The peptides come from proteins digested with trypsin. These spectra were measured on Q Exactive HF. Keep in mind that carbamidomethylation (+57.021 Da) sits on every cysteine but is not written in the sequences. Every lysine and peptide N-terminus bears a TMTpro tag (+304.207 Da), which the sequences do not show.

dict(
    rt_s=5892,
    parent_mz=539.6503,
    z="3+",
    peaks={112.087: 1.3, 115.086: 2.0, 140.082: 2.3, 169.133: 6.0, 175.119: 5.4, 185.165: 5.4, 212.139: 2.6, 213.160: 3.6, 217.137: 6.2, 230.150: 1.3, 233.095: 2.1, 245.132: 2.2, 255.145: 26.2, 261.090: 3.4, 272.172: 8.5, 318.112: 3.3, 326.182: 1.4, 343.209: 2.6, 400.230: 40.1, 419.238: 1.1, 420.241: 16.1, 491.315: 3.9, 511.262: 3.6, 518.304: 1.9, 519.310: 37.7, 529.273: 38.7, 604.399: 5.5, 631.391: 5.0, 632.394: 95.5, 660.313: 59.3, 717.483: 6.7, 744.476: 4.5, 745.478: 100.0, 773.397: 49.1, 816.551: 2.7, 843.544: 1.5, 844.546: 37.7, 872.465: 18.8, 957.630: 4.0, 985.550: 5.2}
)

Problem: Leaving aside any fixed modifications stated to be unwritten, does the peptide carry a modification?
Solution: No reportable modification.

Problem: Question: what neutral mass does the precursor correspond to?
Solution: The neutral mass is 1615.929 Da, from (m/z − 1.00728) × 3.

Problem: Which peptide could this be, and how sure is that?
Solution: DVLLVLMEGAPR
Posterior probability: 0.99

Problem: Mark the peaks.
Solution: 745.478 [b4] | 632.394 [b3] | 660.313 [y6] | 773.397 [y7] | 400.230 [y4] | 529.273 [y5] | 519.310 [b2] | 844.546 [b5] | 255.145 [y2-17] | 872.465 [y8] | 420.241 [b1] | 272.172 [y2] | 717.483 [a4] | 217.137 [internal LM-28] | 604.399 [a3] | 175.119 [y1] | 185.165 [internal VL-28] | 985.550 [y9] | 957.630 [b6] | 491.315 [a2] | 511.262 [y5-18] | 213.160 [internal VL] | 261.090 [internal ME] | 318.112 [internal MEG] | 816.551 [a5] | 343.209 [y3] | 245.132 [internal LM] | 233.095 [internal ME-28] | 326.182 [y3-17] | 112.087 [Imm-R-17]

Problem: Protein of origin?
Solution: Probable proton-coupled zinc antiporter SLC30A3 (Slc30a3, Q6QIX3), residues 287 to 298.